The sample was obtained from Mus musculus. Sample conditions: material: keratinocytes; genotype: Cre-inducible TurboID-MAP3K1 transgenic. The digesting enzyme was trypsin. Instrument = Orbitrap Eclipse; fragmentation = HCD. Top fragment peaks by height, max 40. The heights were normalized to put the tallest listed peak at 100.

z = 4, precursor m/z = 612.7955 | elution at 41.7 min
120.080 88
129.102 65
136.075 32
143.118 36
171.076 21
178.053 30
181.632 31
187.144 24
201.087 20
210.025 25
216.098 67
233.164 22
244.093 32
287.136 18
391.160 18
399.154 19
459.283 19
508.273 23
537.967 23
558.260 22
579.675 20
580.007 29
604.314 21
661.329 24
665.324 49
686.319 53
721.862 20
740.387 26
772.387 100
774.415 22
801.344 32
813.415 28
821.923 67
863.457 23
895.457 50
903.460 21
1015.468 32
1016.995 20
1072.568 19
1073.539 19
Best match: TNAENEFVTIKK(cm)DVDGAYM(ox)TK, long shot; else TNAENEFVTIK(cm)KDVDGAYM(ox)TK, long shot
Positional isomers that this scan does not fully resolve.
Neutral mass: 2447.153 Da
Annotation, taking the likeliest candidate:
y4	558.260
y6 +GA	686.319
y7 +D	801.344
y11(2+)	665.324
y12(2+) +I	721.862
y13(2+) +T	772.387
y14(2+) +V	821.923
y15(2+) +F	895.457
y17(2+) +NE	1016.995
b2 +TN	216.098
b3 +A	287.136
y1-H2O	129.102
y13-CH4SO(2+)	740.387
y14-NH3(2+)	813.415
y15-CH4SO(2+)	863.457
b4-NH3	399.154
int AE	201.087
int EN	244.093
int NEF	391.160
imm F	120.080
imm Y	136.075